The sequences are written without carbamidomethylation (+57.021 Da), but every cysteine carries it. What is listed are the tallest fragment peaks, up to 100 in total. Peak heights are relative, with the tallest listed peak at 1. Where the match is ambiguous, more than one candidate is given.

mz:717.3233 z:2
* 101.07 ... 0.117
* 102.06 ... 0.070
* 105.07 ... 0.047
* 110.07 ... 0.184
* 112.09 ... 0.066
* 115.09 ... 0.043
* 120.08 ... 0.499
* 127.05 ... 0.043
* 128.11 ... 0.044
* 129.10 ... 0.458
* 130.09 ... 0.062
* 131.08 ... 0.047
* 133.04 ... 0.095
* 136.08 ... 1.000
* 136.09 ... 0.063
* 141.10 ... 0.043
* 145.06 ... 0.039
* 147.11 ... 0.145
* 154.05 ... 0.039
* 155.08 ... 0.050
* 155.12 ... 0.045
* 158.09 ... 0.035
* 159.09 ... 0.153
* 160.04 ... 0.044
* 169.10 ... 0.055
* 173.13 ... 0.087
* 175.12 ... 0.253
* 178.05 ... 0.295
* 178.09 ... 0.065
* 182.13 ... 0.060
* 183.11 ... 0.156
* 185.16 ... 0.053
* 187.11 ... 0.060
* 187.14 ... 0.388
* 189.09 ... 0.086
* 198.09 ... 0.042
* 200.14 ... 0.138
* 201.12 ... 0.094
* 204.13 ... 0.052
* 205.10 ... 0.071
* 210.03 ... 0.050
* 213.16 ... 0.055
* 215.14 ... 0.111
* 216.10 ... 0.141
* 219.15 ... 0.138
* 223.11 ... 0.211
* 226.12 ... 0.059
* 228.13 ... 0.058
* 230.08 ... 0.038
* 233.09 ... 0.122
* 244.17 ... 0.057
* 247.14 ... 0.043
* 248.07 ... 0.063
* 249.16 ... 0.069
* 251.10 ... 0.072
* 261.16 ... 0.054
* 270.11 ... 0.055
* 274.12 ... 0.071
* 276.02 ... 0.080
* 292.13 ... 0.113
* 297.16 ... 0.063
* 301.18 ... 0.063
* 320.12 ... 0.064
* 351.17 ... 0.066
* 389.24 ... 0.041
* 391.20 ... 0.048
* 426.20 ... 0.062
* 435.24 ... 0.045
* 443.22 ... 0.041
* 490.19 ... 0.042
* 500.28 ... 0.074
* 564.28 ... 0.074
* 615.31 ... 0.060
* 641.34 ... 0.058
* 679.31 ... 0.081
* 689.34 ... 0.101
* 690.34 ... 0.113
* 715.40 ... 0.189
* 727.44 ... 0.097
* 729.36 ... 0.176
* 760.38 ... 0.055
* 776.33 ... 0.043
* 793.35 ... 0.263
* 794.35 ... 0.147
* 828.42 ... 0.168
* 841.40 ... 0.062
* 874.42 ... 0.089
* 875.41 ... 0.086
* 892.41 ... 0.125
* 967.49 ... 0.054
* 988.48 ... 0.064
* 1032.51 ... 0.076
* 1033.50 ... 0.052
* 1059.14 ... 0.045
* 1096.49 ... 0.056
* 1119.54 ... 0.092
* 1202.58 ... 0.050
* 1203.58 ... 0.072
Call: YSSGFVNDEM[+15.9949]IR (confidence 99%)
Elemental formula: C61H92N16O22S; Mass error: +1.9 ppm; Matched intensity: 40%; Cleavages seen: 7 of 11; Taxon: Elysia crispata
Peaks accounted for: E immonium (102.06), R-NH3 immonium (112.09), F immonium (120.08), Y immonium (136.08), y1-NH3 (158.09), y1 (175.12), a2 (223.11), b2-H2O (233.09), b2 (251.10), int(SGF-H2O) (274.12), int(SGF) (292.13), b3-H2O (320.12), int(SGFV) (391.20), y3 (435.24), y4-CH4SO (500.28), y4 (564.28), y5-CH4SO (615.31), y5 (679.31), y6-CH4SO (729.36), y6-NH3 (776.33), y6 (793.35), y7-CH4SO (828.42), y7-H2O (874.42), y7-NH3 (875.41), y7 (892.41), y9-CH4SO (1032.51), y10-CH4SO (1119.54)

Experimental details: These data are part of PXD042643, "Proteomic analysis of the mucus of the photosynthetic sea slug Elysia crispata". This sample is of Elysia crispata origin. Mucus extracted in Tris/urea/SDS buffer, reduced, alkylated, acetone-precipitated; SDS-PAGE, in-gel trypsin digestion; nanoLC (EASY-Spray C18, 120 min gradient) on Q Exactive Orbitrap MS/MS. The proteins had been digested by trypsin. How were the spectra acquired? On Q Exactive, using HCD.